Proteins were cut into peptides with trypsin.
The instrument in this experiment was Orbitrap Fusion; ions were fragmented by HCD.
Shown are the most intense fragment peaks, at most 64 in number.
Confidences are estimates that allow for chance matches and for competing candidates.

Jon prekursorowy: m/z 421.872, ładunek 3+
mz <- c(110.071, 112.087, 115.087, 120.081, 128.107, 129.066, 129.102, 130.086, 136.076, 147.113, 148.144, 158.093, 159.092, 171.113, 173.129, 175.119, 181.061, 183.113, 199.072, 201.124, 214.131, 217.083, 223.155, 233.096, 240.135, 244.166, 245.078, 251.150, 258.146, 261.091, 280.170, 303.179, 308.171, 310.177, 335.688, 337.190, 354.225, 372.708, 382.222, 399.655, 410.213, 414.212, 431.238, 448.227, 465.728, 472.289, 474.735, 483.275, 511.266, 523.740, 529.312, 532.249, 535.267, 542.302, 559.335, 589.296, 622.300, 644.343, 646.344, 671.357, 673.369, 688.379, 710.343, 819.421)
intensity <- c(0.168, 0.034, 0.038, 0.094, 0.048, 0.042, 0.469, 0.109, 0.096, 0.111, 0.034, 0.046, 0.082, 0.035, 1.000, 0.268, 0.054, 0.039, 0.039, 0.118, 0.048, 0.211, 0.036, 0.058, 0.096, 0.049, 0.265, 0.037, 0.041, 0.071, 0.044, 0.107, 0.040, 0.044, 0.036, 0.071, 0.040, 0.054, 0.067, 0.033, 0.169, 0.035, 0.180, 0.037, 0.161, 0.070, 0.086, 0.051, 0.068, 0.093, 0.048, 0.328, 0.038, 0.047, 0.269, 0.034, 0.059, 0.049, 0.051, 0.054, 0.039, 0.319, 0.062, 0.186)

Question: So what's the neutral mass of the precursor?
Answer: Mass (neutral) 1262.594 Da, computed as (m/z − 1.00728) × 3.

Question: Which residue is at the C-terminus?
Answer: Residue: arginine (R).

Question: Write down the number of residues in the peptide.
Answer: It contains 10 residues.

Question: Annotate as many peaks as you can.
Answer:
173.129	a2
532.249	y8^2
688.379	y5
559.335	y4
175.119	y1
245.078	int DE
217.083	int DE-CO
819.421	y6
431.238	y3
410.213	y6^2
465.728	y7-H2O^2
201.124	b2
303.179	y2
240.135	int EK-H2O
523.740	y8-NH3^2
474.735	y7^2
261.091	int EM
233.096	int EM-CO
671.357	y5-NH3
158.093	y1-NH3
280.170	y4^2
258.146	int EK
183.113	b2-H2O
335.688	y5-H2O^2
414.212	y3-NH3
112.087	imm R-NH3

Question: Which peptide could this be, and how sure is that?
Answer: SLDEMEKQQR
Certainty: firm

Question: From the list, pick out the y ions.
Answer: y1, y2, y3, y4, y5, y6, y7 and y8.

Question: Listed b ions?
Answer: b2.